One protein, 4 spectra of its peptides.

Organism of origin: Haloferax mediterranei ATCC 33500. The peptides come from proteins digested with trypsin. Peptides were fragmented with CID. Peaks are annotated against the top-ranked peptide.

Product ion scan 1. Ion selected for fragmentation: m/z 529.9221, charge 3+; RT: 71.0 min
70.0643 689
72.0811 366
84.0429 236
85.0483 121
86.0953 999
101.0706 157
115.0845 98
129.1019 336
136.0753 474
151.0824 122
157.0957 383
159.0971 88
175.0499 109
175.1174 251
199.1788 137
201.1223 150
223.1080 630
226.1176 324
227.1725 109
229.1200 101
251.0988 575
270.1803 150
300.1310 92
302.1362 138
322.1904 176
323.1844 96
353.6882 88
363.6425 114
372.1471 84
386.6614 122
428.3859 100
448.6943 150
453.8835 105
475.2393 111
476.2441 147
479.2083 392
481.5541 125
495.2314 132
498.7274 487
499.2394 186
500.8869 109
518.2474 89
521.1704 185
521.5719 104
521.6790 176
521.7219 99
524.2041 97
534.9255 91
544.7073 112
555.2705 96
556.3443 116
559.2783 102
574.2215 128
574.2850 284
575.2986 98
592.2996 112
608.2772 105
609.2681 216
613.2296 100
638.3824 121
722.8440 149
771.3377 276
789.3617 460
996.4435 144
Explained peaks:
175.1174 y1
322.1904 y2
608.2772 y5
771.3377 y6
996.4435 y8
498.7274 y8++
555.2705 y9++
251.0988 b2
479.2083 b4
592.2996 b5
574.2850 b5-H2O
223.1080 a2
226.1176 int PQ
70.0643 P immonium
84.0429 Q-NH3 immonium
86.0953 L/I immonium
101.0706 Q immonium
136.0753 Y immonium
What it could be:
- SYIDLPQYNGDFR 99%

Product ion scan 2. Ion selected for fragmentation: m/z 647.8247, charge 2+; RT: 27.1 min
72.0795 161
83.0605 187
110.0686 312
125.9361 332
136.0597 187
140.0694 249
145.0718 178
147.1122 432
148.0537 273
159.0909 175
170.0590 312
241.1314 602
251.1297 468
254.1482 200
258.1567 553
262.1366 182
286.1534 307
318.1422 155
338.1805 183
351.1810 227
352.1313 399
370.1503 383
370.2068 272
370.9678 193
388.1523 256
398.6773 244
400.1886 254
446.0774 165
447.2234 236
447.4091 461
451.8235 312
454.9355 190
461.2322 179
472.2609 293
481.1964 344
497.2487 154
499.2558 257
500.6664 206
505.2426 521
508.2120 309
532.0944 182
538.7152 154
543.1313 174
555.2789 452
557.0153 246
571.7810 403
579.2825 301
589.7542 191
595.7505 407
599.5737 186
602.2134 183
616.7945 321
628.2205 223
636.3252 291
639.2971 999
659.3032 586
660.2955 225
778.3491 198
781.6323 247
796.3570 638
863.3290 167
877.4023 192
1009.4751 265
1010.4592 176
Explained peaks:
147.1122 y1
447.2234 y4
659.3032 y6
796.3570 y7
398.6773 y7++
1009.4751 y9
505.2426 y9++
286.1534 b2
636.3252 b5
778.3491 y7-H2O
877.4023 y8-H2O
258.1567 a2
639.2971 prec-NH3++
72.0795 V immonium
110.0686 H immonium
159.0909 W immonium
What it could be:
- WVNVHPDNGEK 90%

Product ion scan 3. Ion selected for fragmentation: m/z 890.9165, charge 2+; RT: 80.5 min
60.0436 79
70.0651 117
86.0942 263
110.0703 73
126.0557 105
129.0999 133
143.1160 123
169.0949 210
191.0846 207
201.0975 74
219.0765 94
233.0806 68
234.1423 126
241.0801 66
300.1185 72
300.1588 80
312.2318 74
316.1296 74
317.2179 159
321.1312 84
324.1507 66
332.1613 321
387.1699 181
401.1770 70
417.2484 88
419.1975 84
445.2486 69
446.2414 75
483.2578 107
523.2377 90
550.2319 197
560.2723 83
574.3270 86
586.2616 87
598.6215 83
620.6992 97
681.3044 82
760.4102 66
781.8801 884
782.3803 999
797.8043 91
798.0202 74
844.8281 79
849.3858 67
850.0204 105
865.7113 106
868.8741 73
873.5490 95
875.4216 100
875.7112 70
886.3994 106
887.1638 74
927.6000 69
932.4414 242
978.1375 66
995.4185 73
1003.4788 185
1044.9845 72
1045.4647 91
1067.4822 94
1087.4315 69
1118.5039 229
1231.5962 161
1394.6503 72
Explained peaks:
317.2179 y3
574.3270 y6
760.4102 y7
875.4216 y8
932.4414 y9
1003.4788 y10
1118.5039 y11
1231.5962 y12
1394.6503 y13
781.8801 y15++
219.0765 b2
316.1296 b3
387.1699 b4
550.2319 b5
849.3858 b8
60.0436 a1
191.0846 a2
169.0949 int PA
332.1613 int PAY
560.2723 int PAYLD
70.0651 P immonium
86.0942 L/I immonium
782.3803 y15++ isotope
What it could be:
- SMPAYLDAGDWDAAGIK 99%

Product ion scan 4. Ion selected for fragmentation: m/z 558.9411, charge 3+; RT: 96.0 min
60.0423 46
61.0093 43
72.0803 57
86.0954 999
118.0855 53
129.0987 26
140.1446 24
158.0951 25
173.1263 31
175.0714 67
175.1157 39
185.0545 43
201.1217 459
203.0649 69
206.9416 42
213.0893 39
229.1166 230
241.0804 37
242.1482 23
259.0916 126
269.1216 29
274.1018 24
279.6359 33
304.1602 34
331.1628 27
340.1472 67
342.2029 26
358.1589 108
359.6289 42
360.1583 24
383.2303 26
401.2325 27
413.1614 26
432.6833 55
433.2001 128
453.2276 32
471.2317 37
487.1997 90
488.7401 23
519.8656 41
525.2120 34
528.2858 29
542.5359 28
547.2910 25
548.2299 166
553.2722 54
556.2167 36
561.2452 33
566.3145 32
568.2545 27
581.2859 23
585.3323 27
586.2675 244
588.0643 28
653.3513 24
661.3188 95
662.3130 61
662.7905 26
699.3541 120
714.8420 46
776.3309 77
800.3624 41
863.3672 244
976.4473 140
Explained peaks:
175.1157 y1
304.1602 y2
433.2001 y3
548.2299 y4
661.3188 y5
331.1628 y5++
776.3309 y6
863.3672 y7
976.4473 y8
488.7401 y8++
229.1166 b2
358.1589 b3
487.1997 b4
586.2675 b5
699.3541 b6
158.0951 y1-NH3
714.8420 y12-H2O++
340.1472 b3-H2O
568.2545 b5-H2O
201.1217 a2
553.2722 prec-NH3+++
175.0714 int SD-CO
185.0545 int SD-H2O
203.0649 int SD
241.0804 int EE-H2O
259.0916 int EE
72.0803 V immonium
86.0954 L/I immonium
What it could be:
- DIEEVIISDLDEER 99%

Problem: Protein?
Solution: Alanine dehydrogenase (ocd1, I3R1P5).

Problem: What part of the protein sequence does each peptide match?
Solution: SYIDLPQYNGDFR (43-55), SMPAYLDAGDWDAAGIK (56-72), WVNVHPDNGEK (73-83), DIEEVIISDLDEER (157-170).

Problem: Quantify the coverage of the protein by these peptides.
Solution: They account for 55 of the protein's 332 residues (17%).